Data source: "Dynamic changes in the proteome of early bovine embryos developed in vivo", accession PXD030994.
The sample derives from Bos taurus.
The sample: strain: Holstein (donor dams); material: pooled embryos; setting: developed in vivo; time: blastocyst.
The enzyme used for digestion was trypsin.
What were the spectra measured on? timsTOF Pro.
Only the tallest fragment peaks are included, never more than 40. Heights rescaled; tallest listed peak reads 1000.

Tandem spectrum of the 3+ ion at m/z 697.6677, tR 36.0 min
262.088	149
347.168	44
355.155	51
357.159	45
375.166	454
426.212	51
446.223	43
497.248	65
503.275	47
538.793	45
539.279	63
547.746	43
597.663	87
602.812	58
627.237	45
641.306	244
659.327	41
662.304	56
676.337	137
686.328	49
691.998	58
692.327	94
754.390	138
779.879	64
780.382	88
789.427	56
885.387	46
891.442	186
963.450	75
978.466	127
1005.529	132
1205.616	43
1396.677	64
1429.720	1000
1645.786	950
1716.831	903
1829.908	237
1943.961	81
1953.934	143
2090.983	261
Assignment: M[Oxidation]NLASEPQEALHIGSAHNR, 99%
Modified residues: oxidation on M1
Chemical formula: C86H139N29O30S
Theoretical neutral mass: 2089.9963 Da
Mass error: -7.2 ppm
Intensity explained: 82%
From protein: PDZ and LIM domain protein 1 (PDLIM1, Q5E9E1)
Protein's organism: Bos taurus
Neutral mass: 2089.981 Da
Residues the ladder does not order: P7-Q8, E9-L11, G14-S15, H17-R19
Marked peaks: 426.212 is y3 | 497.248 is y4 | 641.306 is y6 | 754.390 is y7 | 891.442 is y8 | 446.223 is y8++ | 602.812 is y11++ | 1429.720 is y13 | 779.879 is y14++ | 1645.786 is y15 | 1716.831 is y16 | 1829.908 is y17 | 1943.961 is y18 | 262.088 is b2 | 375.166 is b3 | 357.159 is b3-H2O | 347.168 is a3 | 676.337 is parent-CH4SO+++ | 691.998 is parent-NH3+++ | 2090.983 is parent | 539.279 is PQEAL internal | 692.327 is parent-NH3+++ iso1 | 780.382 is y14++ iso1